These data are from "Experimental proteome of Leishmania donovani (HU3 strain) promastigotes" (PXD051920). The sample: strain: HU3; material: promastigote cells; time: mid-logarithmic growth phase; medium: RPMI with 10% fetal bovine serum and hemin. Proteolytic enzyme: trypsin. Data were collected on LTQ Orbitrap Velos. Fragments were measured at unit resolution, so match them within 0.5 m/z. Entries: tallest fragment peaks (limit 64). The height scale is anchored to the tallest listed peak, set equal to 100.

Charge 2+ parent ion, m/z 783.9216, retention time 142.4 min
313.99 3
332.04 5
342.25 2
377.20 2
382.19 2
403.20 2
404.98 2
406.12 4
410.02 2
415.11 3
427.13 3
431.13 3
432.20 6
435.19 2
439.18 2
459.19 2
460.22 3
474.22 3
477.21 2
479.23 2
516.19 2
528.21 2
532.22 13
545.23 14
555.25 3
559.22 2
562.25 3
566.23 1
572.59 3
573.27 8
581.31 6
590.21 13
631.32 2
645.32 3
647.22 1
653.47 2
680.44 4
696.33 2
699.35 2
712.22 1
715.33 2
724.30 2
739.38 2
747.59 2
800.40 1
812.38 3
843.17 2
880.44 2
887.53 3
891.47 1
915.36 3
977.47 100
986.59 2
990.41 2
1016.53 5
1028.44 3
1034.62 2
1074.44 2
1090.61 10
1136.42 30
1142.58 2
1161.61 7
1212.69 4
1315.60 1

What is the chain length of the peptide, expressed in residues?
Residue count: 15.

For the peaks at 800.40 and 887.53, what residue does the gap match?
The gap amounts to 87.13; the matching residue is serine (S) at residue mass 87.03.

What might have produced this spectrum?
YGGQALPLSVGFTTR, 99%

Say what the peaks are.
m/z 377.20: y3
m/z 406.12: b4
m/z 460.22: b5-NH3
m/z 477.21: b5
m/z 562.25: a6
m/z 573.27: b6-NH3
m/z 581.31: y5
m/z 590.21: b6
m/z 645.32: y12++
m/z 680.44: y6
m/z 800.40: b8
m/z 880.44: y8
m/z 887.53: b9
m/z 977.47: y9
m/z 986.59: b10
m/z 1090.61: y10
m/z 1161.61: y11